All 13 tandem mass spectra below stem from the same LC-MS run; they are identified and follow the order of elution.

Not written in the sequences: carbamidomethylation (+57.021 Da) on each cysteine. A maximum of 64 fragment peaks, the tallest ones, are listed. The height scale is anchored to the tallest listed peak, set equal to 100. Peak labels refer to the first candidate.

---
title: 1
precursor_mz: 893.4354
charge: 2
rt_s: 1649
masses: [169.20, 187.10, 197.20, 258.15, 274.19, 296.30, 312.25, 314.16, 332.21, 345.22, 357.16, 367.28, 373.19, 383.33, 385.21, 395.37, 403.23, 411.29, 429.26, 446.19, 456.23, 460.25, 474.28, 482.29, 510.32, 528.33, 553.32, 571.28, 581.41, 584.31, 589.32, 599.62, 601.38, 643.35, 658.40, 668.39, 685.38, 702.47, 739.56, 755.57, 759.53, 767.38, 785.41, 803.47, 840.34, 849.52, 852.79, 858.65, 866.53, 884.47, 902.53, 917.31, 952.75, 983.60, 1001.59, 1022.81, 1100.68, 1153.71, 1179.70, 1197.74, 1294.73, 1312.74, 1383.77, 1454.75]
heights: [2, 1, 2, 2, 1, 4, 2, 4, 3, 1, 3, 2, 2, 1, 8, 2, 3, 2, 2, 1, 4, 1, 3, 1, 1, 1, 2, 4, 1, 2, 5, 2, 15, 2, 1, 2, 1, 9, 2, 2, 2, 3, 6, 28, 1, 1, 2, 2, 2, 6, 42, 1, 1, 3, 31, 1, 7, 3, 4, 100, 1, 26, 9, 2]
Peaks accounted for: 601.38 = y6, 702.47 = y7 +T, 803.47 = y8 +T, 902.53 = y9 +V, 1001.59 = y10 +V, 1100.68 = y11 +V, 1197.74 = y12 +P, 599.62 = y12++, 1312.74 = y13 +D, 1383.77 = y14 +A, 332.21 = b3 +ESD, 403.23 = b4 +A, 474.28 = b5 +A, 589.32 = b6 +D, 785.41 = b8 +PV, 584.31 = y6-NH3, 1179.70 = y12-H2O, 314.16 = b3-H2O, 385.21 = b4-H2O, 456.23 = b5-H2O, 571.28 = b6-H2O, 767.38 = b8-H2O
Possible peptides:
#1 ESDAADPVVVTTPNASGR, probability 99%
Precursor neutral mass: 1784.856 Da

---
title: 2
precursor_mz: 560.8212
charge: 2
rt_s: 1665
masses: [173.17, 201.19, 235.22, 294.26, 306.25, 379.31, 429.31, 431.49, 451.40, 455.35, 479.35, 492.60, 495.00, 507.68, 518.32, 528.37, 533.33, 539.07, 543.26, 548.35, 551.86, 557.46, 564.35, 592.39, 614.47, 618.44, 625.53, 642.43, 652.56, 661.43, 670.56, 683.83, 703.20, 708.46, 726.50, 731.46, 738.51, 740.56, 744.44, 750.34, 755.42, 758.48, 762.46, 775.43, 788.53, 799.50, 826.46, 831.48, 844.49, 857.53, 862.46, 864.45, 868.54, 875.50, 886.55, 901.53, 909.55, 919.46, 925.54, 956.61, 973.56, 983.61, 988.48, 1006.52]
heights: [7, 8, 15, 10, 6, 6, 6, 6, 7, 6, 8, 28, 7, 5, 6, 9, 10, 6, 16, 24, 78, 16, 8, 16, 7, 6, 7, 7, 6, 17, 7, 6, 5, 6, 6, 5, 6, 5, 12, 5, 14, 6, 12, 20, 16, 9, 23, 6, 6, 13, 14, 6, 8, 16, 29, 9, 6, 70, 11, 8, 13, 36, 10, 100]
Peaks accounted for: 557.46 = y5, 670.56 = y6 +I, 799.50 = y7 +E, 886.55 = y8 +S, 983.61 = y9 +P, 492.60 = y9++, 235.22 = b2 +HP, 451.40 = b4 +SE, 564.35 = b5 +I, 661.43 = b6 +P, 762.46 = b7 +T, 875.50 = b8 +L, 652.56 = y6-H2O, 868.54 = y8-H2O, 744.44 = b7-H2O, 857.53 = b8-H2O, 956.61 = b9-H2O, 294.26 = a3, 551.86 = precursor-H2O++
Possible peptides:
#1 HPSEIPTLVK, probability 99%
Precursor neutral mass: 1119.628 Da

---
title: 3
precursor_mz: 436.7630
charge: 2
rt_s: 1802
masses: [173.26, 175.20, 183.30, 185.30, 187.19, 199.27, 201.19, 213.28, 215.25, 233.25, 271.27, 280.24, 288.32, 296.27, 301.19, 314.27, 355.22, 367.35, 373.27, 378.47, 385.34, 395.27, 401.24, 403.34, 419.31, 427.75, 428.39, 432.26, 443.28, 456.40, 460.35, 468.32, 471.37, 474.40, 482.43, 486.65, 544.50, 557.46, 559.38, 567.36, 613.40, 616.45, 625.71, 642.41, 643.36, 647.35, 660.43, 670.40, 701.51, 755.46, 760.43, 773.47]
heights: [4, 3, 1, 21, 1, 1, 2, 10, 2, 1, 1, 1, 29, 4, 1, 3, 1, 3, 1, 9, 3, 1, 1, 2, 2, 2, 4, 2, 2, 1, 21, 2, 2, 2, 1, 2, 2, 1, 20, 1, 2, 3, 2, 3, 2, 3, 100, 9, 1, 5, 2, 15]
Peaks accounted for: 175.20 = y1 +R, 288.32 = y2 +L, 460.35 = y4 +GD, 559.38 = y5 +V, 660.43 = y6 +T, 773.47 = y7 +L, 213.28 = b2 +VL, 314.27 = b3 +T, 443.28 = y4-NH3, 642.41 = y6-H2O, 755.46 = y7-H2O, 378.47 = y7-H2O++, 296.27 = b3-H2O, 185.30 = a2, 670.40 = a7, 427.75 = precursor-H2O++
Possible peptides:
#1 VLTVGDLR, probability 99%
Precursor neutral mass: 871.511 Da

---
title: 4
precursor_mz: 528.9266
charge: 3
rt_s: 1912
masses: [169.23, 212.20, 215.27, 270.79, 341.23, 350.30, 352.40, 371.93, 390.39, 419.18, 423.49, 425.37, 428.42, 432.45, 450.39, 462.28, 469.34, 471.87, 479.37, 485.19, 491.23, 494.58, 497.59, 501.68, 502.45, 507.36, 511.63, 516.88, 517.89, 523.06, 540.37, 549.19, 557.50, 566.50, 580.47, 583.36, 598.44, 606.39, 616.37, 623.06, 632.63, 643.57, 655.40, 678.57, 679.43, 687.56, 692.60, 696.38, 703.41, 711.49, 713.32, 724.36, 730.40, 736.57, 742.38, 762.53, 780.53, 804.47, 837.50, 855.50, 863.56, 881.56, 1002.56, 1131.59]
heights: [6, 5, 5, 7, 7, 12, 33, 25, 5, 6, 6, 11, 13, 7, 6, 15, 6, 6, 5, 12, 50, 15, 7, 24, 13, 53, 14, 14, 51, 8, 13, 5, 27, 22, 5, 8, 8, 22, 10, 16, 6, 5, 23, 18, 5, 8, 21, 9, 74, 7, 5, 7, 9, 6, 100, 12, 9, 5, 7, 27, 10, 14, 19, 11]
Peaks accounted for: 425.37 = y3 +HIR, 540.37 = y4 +D, 270.79 = y4++, 655.40 = y5 +D, 742.38 = y6 +S, 371.93 = y6++, 855.50 = y7 +I, 428.42 = y7++, 1002.56 = y8 +F, 501.68 = y8++, 1131.59 = y9 +E, 566.50 = y9++, 623.06 = y10++ +I, 687.56 = y11++ +E, 491.23 = y12+++ +P, 212.20 = b2 +NP, 341.23 = b3 +E, 583.36 = b5 +IE, 730.40 = b6 +F, 724.36 = y6-H2O, 837.50 = y7-H2O, 557.50 = y9-H2O++, 678.57 = y11-H2O++
Possible peptides:
#1 NPEIEFISDDHIR, probability 99%
Precursor neutral mass: 1583.758 Da

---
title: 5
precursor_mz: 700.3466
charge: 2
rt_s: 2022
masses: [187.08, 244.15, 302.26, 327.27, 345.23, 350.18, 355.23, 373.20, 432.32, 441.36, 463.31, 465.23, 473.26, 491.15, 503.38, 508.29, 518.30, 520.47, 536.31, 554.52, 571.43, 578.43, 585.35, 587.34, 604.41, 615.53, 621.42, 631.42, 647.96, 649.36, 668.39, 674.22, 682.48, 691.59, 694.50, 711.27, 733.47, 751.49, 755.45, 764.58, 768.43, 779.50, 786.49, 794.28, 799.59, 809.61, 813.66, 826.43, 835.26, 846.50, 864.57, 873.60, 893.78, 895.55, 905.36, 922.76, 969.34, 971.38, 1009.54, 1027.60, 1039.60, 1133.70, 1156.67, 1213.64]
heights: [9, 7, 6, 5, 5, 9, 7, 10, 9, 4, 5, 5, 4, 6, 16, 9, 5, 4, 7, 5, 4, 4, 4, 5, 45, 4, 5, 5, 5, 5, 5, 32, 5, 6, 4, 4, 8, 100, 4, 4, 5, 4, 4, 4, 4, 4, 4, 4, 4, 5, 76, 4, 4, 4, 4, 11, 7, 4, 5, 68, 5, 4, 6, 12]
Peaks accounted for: 432.32 = y4, 503.38 = y5 +A, 604.41 = y6 +T, 751.49 = y7 +F, 864.57 = y8 +L, 1027.60 = y9 +Y, 1156.67 = y10 +E, 1213.64 = y11 +G, 187.08 = b2 +AD, 244.15 = b3 +G, 373.20 = b4 +E, 536.31 = b5 +Y, 649.36 = b6 +L, 587.34 = y6-NH3, 733.47 = y7-H2O, 846.50 = y8-H2O, 1009.54 = y9-H2O, 355.23 = b4-H2O, 518.30 = b5-H2O, 631.42 = b6-H2O, 345.23 = a4, 508.29 = a5, 768.43 = a7
Possible peptides:
#1 ADGEYLFTATVGR, probability 99%
Precursor neutral mass: 1398.679 Da

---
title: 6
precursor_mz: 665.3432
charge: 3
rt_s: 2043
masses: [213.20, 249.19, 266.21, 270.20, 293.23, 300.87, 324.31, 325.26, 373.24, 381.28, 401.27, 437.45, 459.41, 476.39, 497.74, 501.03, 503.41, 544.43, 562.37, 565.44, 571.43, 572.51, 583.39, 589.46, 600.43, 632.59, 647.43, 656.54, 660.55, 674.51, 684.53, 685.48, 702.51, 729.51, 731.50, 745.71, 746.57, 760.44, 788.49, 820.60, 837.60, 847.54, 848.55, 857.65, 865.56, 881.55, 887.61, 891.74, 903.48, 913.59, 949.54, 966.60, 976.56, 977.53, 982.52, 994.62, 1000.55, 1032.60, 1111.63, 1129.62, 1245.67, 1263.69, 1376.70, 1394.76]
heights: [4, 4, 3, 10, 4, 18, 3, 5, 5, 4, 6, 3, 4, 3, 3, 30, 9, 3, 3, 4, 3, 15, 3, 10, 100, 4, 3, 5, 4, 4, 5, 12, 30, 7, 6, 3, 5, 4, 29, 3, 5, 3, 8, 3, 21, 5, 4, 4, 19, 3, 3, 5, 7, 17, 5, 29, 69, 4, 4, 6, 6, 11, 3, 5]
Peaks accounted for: 503.41 = y5, 600.43 = y6 +P, 300.87 = y6++, 731.50 = y7 +M, 788.49 = y8 +G, 903.48 = y9 +D, 1000.55 = y10 +P, 501.03 = y10++, 1129.62 = y11 +E, 565.44 = y11++, 266.21 = b2 +QH, 476.39 = b4 +PI, 589.46 = b5 +L, 702.51 = b6 +L, 865.56 = b7 +Y, 994.62 = b8 +E, 1263.69 = b11 +PDG, 632.59 = b11++, 1394.76 = b12 +M, 746.57 = b13++ +P, 583.39 = y6-NH3, 982.52 = y10-H2O, 1111.63 = y11-H2O, 249.19 = b2-NH3, 459.41 = b4-NH3, 571.43 = b5-H2O, 572.51 = b5-NH3, 684.53 = b6-H2O, 685.48 = b6-NH3, 847.54 = b7-H2O, 848.55 = b7-NH3, 976.56 = b8-H2O, 977.53 = b8-NH3, 1245.67 = b11-H2O, 1376.70 = b12-H2O, 674.51 = a6, 837.60 = a7, 966.60 = a8
Possible peptides:
#1 QHPILLYEPDGMPGTLGR, probability 99%
Precursor neutral mass: 1993.008 Da

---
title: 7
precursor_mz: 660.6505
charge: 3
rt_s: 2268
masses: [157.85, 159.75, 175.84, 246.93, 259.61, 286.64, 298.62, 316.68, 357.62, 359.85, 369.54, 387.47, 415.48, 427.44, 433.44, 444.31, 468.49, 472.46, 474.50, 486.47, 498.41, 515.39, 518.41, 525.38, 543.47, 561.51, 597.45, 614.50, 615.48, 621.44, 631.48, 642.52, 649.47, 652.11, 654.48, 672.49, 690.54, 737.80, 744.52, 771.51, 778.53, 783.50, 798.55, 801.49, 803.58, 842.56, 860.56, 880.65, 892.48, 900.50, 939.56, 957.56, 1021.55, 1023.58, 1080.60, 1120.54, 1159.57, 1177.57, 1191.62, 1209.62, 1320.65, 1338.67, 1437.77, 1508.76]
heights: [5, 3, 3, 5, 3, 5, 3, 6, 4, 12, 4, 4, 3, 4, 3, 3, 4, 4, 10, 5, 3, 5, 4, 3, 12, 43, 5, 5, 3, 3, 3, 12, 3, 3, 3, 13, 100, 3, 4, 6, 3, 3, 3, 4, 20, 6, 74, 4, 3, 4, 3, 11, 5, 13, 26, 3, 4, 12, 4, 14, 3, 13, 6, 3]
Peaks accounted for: 474.50 = y4, 561.51 = y5 +S, 690.54 = y6 +E, 803.58 = y7 +I, 860.56 = y8 +G, 1023.58 = y9 +Y, 1080.60 = y10 +G, 1209.62 = y11 +E, 1338.67 = y12 +E, 1437.77 = y13 +V, 1508.76 = y14 +A, 472.46 = b4, 543.47 = b5 +A, 642.52 = b6 +V, 771.51 = b7 +E, 900.50 = b8 +E, 957.56 = b9 +G, 1120.54 = b10 +Y, 1177.57 = b11 +G, 672.49 = y6-H2O, 842.56 = y8-H2O, 525.38 = b5-H2O, 939.56 = b9-H2O, 515.39 = a5, 614.50 = a6
Possible peptides:
#1 GVEWAVEEGYGIESDLAR, probability 99%
Precursor neutral mass: 1978.930 Da

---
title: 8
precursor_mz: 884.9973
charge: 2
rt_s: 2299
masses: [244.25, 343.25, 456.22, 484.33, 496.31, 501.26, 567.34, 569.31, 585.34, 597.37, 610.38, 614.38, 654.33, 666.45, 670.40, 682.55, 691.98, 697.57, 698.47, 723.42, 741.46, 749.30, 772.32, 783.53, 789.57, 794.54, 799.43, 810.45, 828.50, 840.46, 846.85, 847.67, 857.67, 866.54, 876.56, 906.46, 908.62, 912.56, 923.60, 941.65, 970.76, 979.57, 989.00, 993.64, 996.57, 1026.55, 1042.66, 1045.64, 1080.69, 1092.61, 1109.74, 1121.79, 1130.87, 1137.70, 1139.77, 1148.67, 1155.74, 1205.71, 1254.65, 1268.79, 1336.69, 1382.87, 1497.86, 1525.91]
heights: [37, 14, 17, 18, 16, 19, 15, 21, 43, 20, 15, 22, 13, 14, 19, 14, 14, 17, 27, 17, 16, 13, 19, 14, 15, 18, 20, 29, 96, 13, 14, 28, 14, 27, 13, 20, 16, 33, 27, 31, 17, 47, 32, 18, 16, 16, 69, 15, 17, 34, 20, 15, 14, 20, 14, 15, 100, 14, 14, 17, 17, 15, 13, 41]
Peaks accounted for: 941.65 = y8, 1042.66 = y9 +T, 1155.74 = y10 +L, 1268.79 = y11 +I, 1382.87 = y12 +N, 691.98 = y12++, 1497.86 = y13 +D, 501.26 = b5, 614.38 = b6 +I, 1525.91 = b14, 1137.70 = y10-H2O, 484.33 = b5-NH3, 597.37 = b6-NH3, 810.45 = b8-H2O, 244.25 = y2 or a3, 828.50 = y7 or b8, 923.60 = b9-H2O or y8-H2O
Possible peptides:
#1 ASLDNILTIPLMKDPK, probability 99%
Precursor neutral mass: 1767.980 Da

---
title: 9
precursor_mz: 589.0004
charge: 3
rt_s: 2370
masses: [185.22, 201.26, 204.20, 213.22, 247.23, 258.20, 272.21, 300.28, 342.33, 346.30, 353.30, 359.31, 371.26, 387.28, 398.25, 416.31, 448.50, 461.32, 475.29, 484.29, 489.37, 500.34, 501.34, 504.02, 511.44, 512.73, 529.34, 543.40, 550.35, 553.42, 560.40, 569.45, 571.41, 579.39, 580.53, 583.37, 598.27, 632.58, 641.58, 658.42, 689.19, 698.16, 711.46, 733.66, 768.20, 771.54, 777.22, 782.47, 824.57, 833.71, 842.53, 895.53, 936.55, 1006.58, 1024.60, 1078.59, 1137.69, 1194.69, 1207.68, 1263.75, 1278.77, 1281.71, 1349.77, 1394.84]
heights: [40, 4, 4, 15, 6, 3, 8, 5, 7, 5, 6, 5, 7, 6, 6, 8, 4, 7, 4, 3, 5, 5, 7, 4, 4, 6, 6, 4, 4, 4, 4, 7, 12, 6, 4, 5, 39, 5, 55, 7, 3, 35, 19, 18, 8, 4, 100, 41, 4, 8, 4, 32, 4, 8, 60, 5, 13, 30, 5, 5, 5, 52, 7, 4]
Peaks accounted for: 204.20 = y2 +GK, 346.30 = y4 +AA, 461.32 = y5 +D, 598.27 = y6 +H, 711.46 = y7 +L, 782.47 = y8 +A, 895.53 = y9 +I, 448.50 = y9++, 1024.60 = y10 +E, 1137.69 = y11 +I, 569.45 = y11++, 1194.69 = y12 +G, 1281.71 = y13 +S, 641.58 = y13++, 1394.84 = y14 +I, 698.16 = y14++, 733.66 = y15++ +A, 777.22 = y16++ +S, 833.71 = y17++ +I, 213.22 = b2 +VI, 300.28 = b3 +S, 371.26 = b4 +A, 484.29 = b5 +I, 571.41 = b6 +S, 258.20 = y3-NH3, 1006.58 = y10-H2O, 560.40 = y11-H2O++, 1263.75 = y13-H2O, 768.20 = y16-H2O++, 353.30 = b4-H2O, 553.42 = b6-H2O, 185.22 = a2, 272.21 = a3, 543.40 = a6
Possible peptides:
#1 VISAISGIEIALHDAAGK, probability 99%
Precursor neutral mass: 1763.979 Da

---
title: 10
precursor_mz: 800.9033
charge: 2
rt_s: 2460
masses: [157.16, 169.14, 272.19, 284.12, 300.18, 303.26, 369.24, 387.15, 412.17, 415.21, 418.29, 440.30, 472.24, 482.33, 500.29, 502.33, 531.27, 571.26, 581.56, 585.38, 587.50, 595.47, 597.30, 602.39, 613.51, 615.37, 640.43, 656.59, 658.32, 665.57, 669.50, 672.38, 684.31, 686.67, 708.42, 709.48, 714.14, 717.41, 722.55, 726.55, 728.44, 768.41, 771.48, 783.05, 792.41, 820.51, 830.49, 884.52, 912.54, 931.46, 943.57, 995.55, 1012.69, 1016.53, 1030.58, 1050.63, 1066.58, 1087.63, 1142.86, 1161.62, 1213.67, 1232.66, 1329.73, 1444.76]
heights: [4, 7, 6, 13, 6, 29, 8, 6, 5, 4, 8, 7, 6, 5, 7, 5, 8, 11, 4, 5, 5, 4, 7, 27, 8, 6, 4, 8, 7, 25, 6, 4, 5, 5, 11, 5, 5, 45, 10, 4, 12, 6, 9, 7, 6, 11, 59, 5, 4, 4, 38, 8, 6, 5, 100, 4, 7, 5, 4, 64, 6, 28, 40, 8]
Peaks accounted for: 303.26 = y2 +QR, 418.29 = y3 +D, 531.27 = y4 +I, 602.39 = y5 +A, 717.41 = y6 +D, 830.49 = y7 +L, 943.57 = y8 +L, 472.24 = y8++, 1030.58 = y9 +S, 1161.62 = y10 +M, 581.56 = y10++, 1232.66 = y11 +A, 1329.73 = y12 +P, 665.57 = y12++, 1444.76 = y13 +D, 272.19 = b3 +GVD, 369.24 = b4 +P, 440.30 = b5 +A, 571.26 = b6 +M, 658.32 = b7 +S, 771.48 = b8 +L, 884.52 = b9 +L, 585.38 = y5-NH3, 1012.69 = y9-H2O, 640.43 = b7-H2O
Possible peptides:
#1 GVDPAMSLLDAIDQR, probability 99%
Precursor neutral mass: 1599.792 Da

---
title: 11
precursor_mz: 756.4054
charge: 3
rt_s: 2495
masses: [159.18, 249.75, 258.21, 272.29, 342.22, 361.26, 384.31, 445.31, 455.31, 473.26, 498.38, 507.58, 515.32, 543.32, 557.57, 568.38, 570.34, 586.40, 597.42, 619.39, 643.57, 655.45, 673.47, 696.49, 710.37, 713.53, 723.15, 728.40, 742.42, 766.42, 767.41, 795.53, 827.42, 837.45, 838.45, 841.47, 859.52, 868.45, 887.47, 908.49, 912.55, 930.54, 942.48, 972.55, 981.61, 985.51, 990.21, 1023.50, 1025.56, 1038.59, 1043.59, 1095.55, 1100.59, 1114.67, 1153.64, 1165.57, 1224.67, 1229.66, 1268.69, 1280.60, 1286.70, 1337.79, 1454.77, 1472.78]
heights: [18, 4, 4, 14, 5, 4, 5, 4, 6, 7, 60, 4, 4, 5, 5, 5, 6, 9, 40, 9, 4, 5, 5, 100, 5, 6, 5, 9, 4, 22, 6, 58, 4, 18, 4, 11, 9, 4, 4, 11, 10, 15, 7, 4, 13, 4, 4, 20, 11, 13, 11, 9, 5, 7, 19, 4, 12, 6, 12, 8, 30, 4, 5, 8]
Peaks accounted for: 272.29 = y2 +PR, 498.38 = y4 +PE, 249.75 = y4++, 597.42 = y5 +V, 696.49 = y6 +V, 795.53 = y7 +V, 981.61 = y8 +W, 1038.59 = y9 +G, 1153.64 = y10 +D, 1224.67 = y11 +A, 1337.79 = y12 +L, 473.26 = b6, 586.40 = b7 +L, 673.47 = b8 +S, 859.52 = b10 +SV, 930.54 = b11 +A, 1043.59 = b12 +L, 1114.67 = b13 +A, 1229.66 = b14 +D, 1286.70 = b15 +G, 1472.78 = b16 +W, 384.31 = y3-NH3, 342.22 = b5-H2O, 455.31 = b6-H2O, 568.38 = b7-H2O, 655.45 = b8-H2O, 742.42 = b9-H2O, 912.55 = b11-H2O, 1025.56 = b12-H2O, 1268.69 = b15-H2O, 1454.77 = b16-H2O, 445.31 = a6, 841.47 = y16++ or b10-H2O, 159.18 = immonium W
Possible peptides:
#1 ASGSGILSSVALADGWVVVPEPR, probability 99%
Precursor neutral mass: 2266.194 Da

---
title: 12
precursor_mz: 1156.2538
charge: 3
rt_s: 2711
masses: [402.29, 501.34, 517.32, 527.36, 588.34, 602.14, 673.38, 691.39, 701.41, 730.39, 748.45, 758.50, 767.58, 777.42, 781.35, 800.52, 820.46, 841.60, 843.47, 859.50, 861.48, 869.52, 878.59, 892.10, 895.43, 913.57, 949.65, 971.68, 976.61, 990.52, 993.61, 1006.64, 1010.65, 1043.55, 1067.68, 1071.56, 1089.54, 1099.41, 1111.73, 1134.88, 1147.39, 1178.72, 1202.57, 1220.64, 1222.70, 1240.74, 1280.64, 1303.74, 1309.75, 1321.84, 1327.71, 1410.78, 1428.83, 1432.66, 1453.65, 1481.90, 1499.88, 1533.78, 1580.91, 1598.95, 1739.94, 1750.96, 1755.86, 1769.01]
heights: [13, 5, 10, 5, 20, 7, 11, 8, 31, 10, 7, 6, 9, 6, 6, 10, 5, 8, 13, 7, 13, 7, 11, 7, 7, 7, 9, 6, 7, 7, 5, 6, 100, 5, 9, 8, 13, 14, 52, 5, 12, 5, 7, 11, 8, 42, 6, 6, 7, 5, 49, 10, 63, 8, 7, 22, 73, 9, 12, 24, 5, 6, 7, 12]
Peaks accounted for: 402.29 = y3 +VQR, 517.32 = y4 +D, 588.34 = y5 +A, 701.41 = y6 +I, 800.52 = y7 +V, 913.57 = y8 +L, 1010.65 = y9 +P, 1111.73 = y10 +T, 1240.74 = y11 +E, 1327.71 = y12 +S, 1428.83 = y13 +T, 1499.88 = y14 +A, 1598.95 = y15 +V, 1769.01 = y17 +GL, 691.39 = b8, 748.45 = b9 +G, 861.48 = b10 +I, 976.61 = b11 +D, 1089.54 = b12 +L, 1220.64 = b13 +M, 1755.86 = b18, 878.59 = b18++, 1178.72 = b24++, 993.61 = y9-NH3, 1222.70 = y11-H2O, 1309.75 = y12-H2O, 1410.78 = y13-H2O, 1481.90 = y14-H2O, 1580.91 = y15-H2O, 949.65 = y18-H2O++, 673.38 = b8-H2O, 730.39 = b9-H2O, 843.47 = b10-H2O, 1071.56 = b12-H2O, 1202.57 = b13-H2O, 1432.66 = b15-H2O, 869.52 = b18-H2O++
Possible peptides:
#1 AMTATSGAGIDLMTETFGLVATSETPLVIADVQR, probability 99%
Precursor neutral mass: 3465.740 Da

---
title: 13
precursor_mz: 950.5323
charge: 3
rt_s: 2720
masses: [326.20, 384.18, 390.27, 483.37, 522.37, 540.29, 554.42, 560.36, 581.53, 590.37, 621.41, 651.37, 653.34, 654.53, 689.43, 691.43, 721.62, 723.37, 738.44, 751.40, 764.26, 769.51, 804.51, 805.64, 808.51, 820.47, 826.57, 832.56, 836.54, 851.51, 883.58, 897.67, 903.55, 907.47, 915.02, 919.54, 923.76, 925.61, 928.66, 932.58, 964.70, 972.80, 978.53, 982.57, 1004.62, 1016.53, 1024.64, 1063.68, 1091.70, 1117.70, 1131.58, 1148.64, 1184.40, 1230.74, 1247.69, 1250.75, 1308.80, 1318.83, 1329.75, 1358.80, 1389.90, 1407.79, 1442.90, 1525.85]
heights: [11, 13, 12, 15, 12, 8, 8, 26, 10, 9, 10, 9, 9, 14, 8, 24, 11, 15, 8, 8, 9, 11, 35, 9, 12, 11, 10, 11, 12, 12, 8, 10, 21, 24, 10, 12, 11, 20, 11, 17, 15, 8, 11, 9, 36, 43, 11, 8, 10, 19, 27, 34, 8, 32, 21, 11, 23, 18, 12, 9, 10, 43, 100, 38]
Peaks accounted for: 390.27 = y3 +SQR, 560.36 = y5 +GL, 691.43 = y6 +M, 804.51 = y7 +L, 903.55 = y8 +V, 1004.62 = y9 +T, 1117.70 = y10 +L, 1230.74 = y11 +L, 1442.90 = y13 +PD, 1184.40 = y23++, 384.18 = b4, 483.37 = b5 +V, 851.51 = b9, 964.70 = b10 +I, 1308.80 = b14, 1407.79 = b15 +V, 923.76 = b19++, 805.64 = y7 13C
Possible peptides:
#1 NIGVVPLSAITGEGVPDLLTVLMGLSQR, probability 99%
Precursor neutral mass: 2848.575 Da

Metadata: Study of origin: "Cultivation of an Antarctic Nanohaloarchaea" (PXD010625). The digestion used trypsin. Instrument of acquisition: Orbitrap Fusion Lumos. The fragment scans are low resolution (about ±0.5 m/z).